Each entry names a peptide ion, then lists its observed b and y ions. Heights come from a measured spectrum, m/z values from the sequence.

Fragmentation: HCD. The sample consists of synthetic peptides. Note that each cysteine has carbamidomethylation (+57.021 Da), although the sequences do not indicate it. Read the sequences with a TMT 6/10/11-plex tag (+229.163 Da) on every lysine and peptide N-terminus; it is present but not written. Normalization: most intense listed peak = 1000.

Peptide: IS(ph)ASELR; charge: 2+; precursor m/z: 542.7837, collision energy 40
> (175.119, 550) (y1)
> (288.203, 1000) (y2)
> (343.254, 160) (b1)
> (417.246, 30) (y3)
> (504.278, 40) (y4)
> (510.253, 10) (b2)
> (575.315, 90) (y5)
> (797.364, 20) (b5)

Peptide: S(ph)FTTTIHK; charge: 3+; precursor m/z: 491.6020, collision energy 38
> (257.171, 1000) (y2 2+)
> (313.713, 70) (y3 2+)
> (364.237, 20) (y4 2+)
> (376.276, 880) (y1)
> (397.169, 80) (b1)
> (414.761, 20) (y5 2+)
> (465.285, 200) (y6 2+)
> (513.335, 820) (y2)
> (626.419, 80) (y3)
> (645.285, 10) (b3)
> (727.466, 30) (y4)

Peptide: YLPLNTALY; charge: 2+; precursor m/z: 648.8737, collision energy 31
> (182.081, 118) (y1)
> (295.165, 224) (y2)
> (393.234, 59) (b1)
> (506.318, 612) (b2)
> (603.370, 35) (b3)
> (716.454, 1000) (b4)
> (830.497, 435) (b5)
> (931.545, 235) (b6)
> (1002.582, 588) (b7)
> (1115.666, 24) (b8)

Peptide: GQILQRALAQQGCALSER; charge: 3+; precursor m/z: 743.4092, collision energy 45
> (175.119, 1000) (y1)
> (287.192, 220) (b1)
> (304.162, 90) (y2)
> (391.194, 150) (y3)
> (415.250, 870) (b2)
> (463.293, 150) (b6 2+)
> (498.811, 90) (b7 2+)
> (504.278, 130) (y4)
> (528.334, 930) (b3)
> (555.353, 200) (b8 2+)
> (575.315, 110) (y5)
> (590.872, 250) (b9 2+)
> (641.418, 620) (b4)
> (654.901, 240) (b10 2+)
> (718.930, 100) (b11 2+)
> (735.345, 50) (y6)
> (747.441, 170) (b12 2+)
> (769.477, 270) (b5)
> (792.367, 230) (y7)
> (827.456, 140) (b13 2+)
> (862.975, 20) (b14 2+)
> (920.425, 140) (y8)
> (925.578, 50) (b6)
> (996.615, 30) (b7)
> (1027.554, 50) (b17 2+)
> (1048.484, 120) (y9)
> (1109.699, 30) (b8)
> (1119.521, 220) (y10)
> (1180.736, 40) (b9)
> (1232.605, 110) (y11)
> (1303.642, 120) (y12)
> (1653.906, 20) (b13)

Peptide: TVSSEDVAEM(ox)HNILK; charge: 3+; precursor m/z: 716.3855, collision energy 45
> (331.218, 210) (b1)
> (376.276, 420) (y1)
> (427.276, 20) (y5 2+)
> (430.286, 210) (b2)
> (489.360, 390) (y2)
> (517.318, 180) (b3)
> (602.444, 180) (y3)
> (604.350, 120) (b4)
> (716.487, 170) (y4)
> (733.393, 140) (b5)
> (848.420, 1000) (b6)
> (853.546, 30) (y5)
> (947.488, 180) (b7)
> (1018.525, 140) (b8)
> (1147.568, 70) (b9)

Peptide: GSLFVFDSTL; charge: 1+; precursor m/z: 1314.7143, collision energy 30
> (287.192, 40) (b1)
> (374.224, 210) (b2)
> (487.308, 460) (b3)
> (634.376, 1000) (b4)
> (733.445, 760) (b5)
> (880.513, 270) (b6)
> (995.540, 810) (b7)
> (1082.572, 160) (b8)
> (1183.620, 110) (b9)

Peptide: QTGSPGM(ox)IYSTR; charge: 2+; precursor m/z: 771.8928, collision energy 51
> (175.119, 1000) (y1)
> (276.167, 370) (y2)
> (358.229, 780) (b1)
> (363.199, 130) (y3)
> (459.276, 290) (b2)
> (516.298, 450) (b3)
> (526.262, 140) (y4)
> (593.282, 10) (y11 2+)
> (603.330, 790) (b4)
> (639.346, 140) (y5)
> (700.383, 30) (b5)
> (757.404, 560) (b6)
> (904.440, 20) (b7)
> (1267.619, 20) (b10)

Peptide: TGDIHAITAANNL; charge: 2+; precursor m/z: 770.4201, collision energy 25
> (132.102, 30) (y1)
> (246.145, 100) (y2)
> (360.188, 120) (y3)
> (412.727, 550) (b6 2+)
> (431.225, 90) (y4)
> (469.269, 490) (b7 2+)
> (502.262, 120) (y5)
> (503.266, 370) (b3)
> (519.793, 500) (b8 2+)
> (555.311, 540) (b9 2+)
> (590.830, 870) (b10 2+)
> (603.310, 210) (y6)
> (616.350, 100) (b4)
> (647.851, 810) (b11 2+)
> (704.873, 1000) (b12 2+)
> (716.394, 70) (y7)
> (753.409, 510) (b5)
> (787.431, 40) (y8)
> (824.446, 400) (b6)
> (924.490, 50) (y9)
> (937.530, 570) (b7)
> (1037.574, 60) (y10)
> (1038.578, 210) (b8)
> (1109.615, 170) (b9)
> (1180.652, 140) (b10)
> (1294.695, 50) (b11)

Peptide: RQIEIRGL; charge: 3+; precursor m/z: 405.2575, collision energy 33
> (132.102, 240) (y1)
> (189.123, 210) (y2)
> (193.639, 470) (b1 2+)
> (257.669, 270) (b2 2+)
> (314.211, 90) (b3 2+)
> (345.224, 320) (y3)
> (378.732, 1000) (b4 2+)
> (386.271, 400) (b1)
> (435.274, 220) (b5 2+)
> (458.309, 1000) (y4)
> (513.325, 30) (b6 2+)
> (587.351, 850) (y5)
> (700.435, 240) (y6)
> (756.457, 70) (b4)
> (828.494, 110) (y7)

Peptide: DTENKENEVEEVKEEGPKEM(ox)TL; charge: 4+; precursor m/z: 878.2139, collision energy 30
> (345.197, 643) (b1)
> (446.245, 95) (b2)
> (482.273, 71) (y6 2+)
> (523.798, 310) (b5 2+)
> (575.287, 310) (b3)
> (588.319, 643) (b6 2+)
> (645.341, 286) (b7 2+)
> (689.330, 71) (b4)
> (709.862, 952) (b8 2+)
> (759.396, 428) (b9 2+)
> (787.751, 524) (b14 3+)
> (818.455, 167) (y10 2+)
> (822.089, 143) (y17 3+)
> (823.917, 500) (b10 2+)
> (830.765, 1000) (b15 3+)
> (849.772, 333) (b16 3+)
> (867.989, 381) (y11 2+)
> (882.123, 119) (b17 3+)
> (888.439, 762) (b11 2+)
> (937.973, 214) (b12 2+)
> (963.538, 143) (y6)
> (979.189, 95) (y19 3+)
> (1020.560, 333) (y7)
> (1046.566, 214) (y14 2+)
> (1168.109, 167) (y16 2+)

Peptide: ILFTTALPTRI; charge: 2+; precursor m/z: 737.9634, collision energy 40
> (288.203, 60) (y2)
> (343.254, 1000) (b1)
> (389.251, 20) (y3)
> (456.338, 560) (b2)
> (486.303, 240) (y4)
> (599.388, 60) (y5)
> (603.407, 260) (b3)
> (670.425, 90) (y6)
> (672.416, 90) (b10 2+)
> (704.454, 160) (b4)
> (771.472, 100) (y7)
> (805.502, 260) (b5)
> (872.520, 140) (y8)
> (876.539, 390) (b6)
> (989.623, 170) (b7)
> (1019.588, 410) (y9)
> (1132.672, 370) (y10)
> (1187.724, 20) (b9)

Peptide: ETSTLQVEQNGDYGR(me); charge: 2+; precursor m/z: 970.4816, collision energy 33
> (189.135, 190) (y1)
> (359.213, 350) (b1)
> (409.219, 1000) (y3)
> (460.260, 190) (b2)
> (547.292, 170) (b3)
> (581.268, 140) (y5)
> (648.340, 290) (b4)
> (695.311, 80) (y6)
> (761.424, 320) (b5)
> (823.369, 200) (y7)
> (889.483, 510) (b6)
> (952.412, 260) (y8)
> (988.551, 320) (b7)
> (1051.480, 120) (y9)
> (1117.594, 200) (b8)
> (1179.539, 190) (y10)
> (1245.652, 100) (b9)
> (1292.623, 90) (y11)
> (1393.671, 90) (y12)
> (1480.703, 110) (y13)
> (1531.744, 300) (b12)
> (1581.750, 180) (y14)

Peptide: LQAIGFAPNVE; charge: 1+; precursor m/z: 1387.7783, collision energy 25
> (343.254, 30) (b1)
> (458.225, 80) (y4)
> (471.313, 70) (b2)
> (529.262, 20) (y5)
> (542.350, 130) (b3)
> (655.434, 370) (b4)
> (712.456, 120) (b5)
> (846.436, 30) (y8)
> (859.524, 420) (b6)
> (917.473, 10) (y9)
> (930.561, 1000) (b7)
> (1027.614, 10) (b8)
> (1045.531, 20) (y10)
> (1141.657, 60) (b9)
> (1240.725, 140) (b10)

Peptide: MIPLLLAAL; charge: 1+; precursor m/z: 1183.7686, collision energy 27
> (361.211, 250) (b1)
> (474.295, 1000) (b2)
> (684.432, 370) (b4)
> (710.481, 210) (y7)
> (797.516, 670) (b5)
> (823.565, 60) (y8)
> (910.600, 580) (b6)
> (981.637, 550) (b7)
> (1052.674, 670) (b8)